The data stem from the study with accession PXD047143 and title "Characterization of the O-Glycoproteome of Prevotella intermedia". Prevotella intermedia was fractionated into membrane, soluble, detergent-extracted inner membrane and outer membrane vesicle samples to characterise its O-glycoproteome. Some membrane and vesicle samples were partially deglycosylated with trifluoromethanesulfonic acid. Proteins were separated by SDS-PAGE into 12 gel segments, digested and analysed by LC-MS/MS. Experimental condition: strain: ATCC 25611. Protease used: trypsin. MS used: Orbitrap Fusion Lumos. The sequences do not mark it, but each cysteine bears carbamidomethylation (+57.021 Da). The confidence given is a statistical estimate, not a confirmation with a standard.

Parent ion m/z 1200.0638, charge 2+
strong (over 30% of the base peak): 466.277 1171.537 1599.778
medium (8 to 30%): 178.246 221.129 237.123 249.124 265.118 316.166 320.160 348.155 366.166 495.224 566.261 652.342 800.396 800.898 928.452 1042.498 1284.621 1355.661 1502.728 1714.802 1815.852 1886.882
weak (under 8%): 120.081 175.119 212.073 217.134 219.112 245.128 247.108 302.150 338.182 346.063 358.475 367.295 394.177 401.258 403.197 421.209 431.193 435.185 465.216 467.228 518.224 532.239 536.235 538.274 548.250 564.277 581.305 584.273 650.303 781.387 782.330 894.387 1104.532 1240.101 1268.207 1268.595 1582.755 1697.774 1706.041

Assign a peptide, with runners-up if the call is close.
TYTFATDPFAIENFEADKYR (confidence 0.99)

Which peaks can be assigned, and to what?
120.081 imm F, 175.119 y1, 217.134 int PF-CO, 219.112 int FA, 221.129 int TF-CO, 237.123 a2, 245.128 int PF, 247.108 b2-H2O, 249.124 int TF, 265.118 b2, 302.150 int TFA-H2O, 316.166 int PFA, 320.160 int TFA, 338.182 y2, 348.155 b3-H2O, 366.166 b3, 421.209 int TFAT, 431.193 int DPFA, 435.185 int FATD, 466.277 y3, 495.224 b4-H2O, 564.277 y4-NH3, 566.261 b5-H2O, 581.305 y4, 584.273 b5, 652.342 y5, 781.387 y6, 782.330 b7-H2O, 800.396 y13(2+), 800.898 y13(2+) 13C, 928.452 y7, 1042.498 y8, 1171.537 y9, 1284.621 y10, 1355.661 y11, 1502.728 y12, 1582.755 y13-NH3, 1599.778 y13, 1697.774 y14-NH3, 1714.802 y14, 1815.852 y15, 1886.882 y16

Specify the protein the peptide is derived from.
Leucine rich repeat protein (CTI16_01945, A0AAJ3RJJ8), residues 383 to 402 (not unique: other genes encoding it, 3).

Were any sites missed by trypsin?
Total missed: 1 (after K18).

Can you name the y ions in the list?
y1, y2, y3, y4, y5, y6, y7, y8, y9, y10, y11, y12, y13, y14, y15 and y16.